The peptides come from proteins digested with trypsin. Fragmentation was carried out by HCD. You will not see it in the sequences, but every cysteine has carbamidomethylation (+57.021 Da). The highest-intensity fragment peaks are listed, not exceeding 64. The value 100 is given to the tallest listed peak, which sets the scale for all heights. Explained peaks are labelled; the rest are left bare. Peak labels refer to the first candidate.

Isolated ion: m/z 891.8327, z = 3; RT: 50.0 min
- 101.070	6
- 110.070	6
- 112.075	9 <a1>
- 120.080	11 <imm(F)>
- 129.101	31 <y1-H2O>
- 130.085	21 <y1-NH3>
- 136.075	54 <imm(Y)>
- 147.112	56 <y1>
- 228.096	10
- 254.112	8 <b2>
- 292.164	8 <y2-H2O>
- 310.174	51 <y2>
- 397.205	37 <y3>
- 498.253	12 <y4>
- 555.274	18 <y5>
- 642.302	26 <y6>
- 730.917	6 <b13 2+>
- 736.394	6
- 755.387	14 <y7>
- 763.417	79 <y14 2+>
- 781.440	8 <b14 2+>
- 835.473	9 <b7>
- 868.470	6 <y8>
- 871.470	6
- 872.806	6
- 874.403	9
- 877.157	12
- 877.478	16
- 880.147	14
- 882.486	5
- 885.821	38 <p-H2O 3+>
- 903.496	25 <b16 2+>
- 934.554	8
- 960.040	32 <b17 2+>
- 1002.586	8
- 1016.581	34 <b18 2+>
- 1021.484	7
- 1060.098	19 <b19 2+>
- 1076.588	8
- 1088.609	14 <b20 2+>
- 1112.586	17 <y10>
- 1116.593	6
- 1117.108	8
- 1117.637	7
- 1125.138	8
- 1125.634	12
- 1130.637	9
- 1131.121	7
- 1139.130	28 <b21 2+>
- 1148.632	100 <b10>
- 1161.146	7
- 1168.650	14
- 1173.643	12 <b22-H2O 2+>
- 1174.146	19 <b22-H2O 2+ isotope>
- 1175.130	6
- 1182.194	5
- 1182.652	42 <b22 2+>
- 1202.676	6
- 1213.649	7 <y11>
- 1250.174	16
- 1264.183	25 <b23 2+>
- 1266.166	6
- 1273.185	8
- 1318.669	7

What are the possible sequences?
- [Acetyl]-PNIRNVVVVDGVRTPFLLSGTSYK 99%

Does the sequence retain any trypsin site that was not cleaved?
Uncut after R4 and R13; total 2.

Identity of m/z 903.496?
m/z 903.496: b16 2+, the first 16 residues (PNIRNVVVVDGVRTPF), charge 2+.

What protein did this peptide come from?
Trifunctional enzyme subunit beta, mitochondrial (HADHB, P55084), residues 49 to 72.